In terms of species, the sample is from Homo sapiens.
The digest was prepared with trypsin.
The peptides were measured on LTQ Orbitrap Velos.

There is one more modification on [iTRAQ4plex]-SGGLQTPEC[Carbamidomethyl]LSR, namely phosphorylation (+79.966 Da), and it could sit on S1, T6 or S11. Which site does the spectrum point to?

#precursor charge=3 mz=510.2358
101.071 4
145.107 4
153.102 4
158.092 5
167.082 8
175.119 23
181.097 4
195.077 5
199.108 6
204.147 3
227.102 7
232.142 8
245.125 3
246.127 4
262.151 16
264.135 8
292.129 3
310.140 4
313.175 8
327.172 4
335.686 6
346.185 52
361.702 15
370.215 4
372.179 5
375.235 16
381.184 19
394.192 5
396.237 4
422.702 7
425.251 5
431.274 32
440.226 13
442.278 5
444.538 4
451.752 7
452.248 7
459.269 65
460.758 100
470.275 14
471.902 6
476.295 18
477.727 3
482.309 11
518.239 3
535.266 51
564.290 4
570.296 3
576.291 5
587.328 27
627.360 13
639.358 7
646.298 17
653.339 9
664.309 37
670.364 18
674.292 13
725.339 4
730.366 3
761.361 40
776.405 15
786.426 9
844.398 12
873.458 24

T6 is the modified position, so the peptide reads [iTRAQ4plex]-SGGLQT[Phospho]PEC[Carbamidomethyl]LSR. The observation of b3 at 346.185, b4 at 459.269 and b5 at 587.328 is consistent with T6 and inconsistent with S1. Putting the modification on T6 matches y4 at 535.266, y5 at 664.309 and y6 at 761.361; putting it on S11 does not.

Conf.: 99%
Fragment ions: 101.071 imm(Q) | 145.107 cleaved tag | 158.092 y1-NH3 | 175.119 y1 | 199.108 internal PE-CO | 204.147 a1 | 227.102 internal PE | 232.142 b1 | 245.125 y2-NH3 | 262.151 y2 | 346.185 b3 | 372.179 y6-H2O++ | 375.235 y3 | 381.184 y6++ | 422.702 y7-H3PO4++ | 431.274 a4 | 459.269 b4 | 518.239 y4-NH3 | 535.266 y4 | 570.296 b5-NH3 | 587.328 b5 | 646.298 y5-H2O | 664.309 y5 | 670.364 b6-H3PO4 | 761.361 y6 | 844.398 y7-H3PO4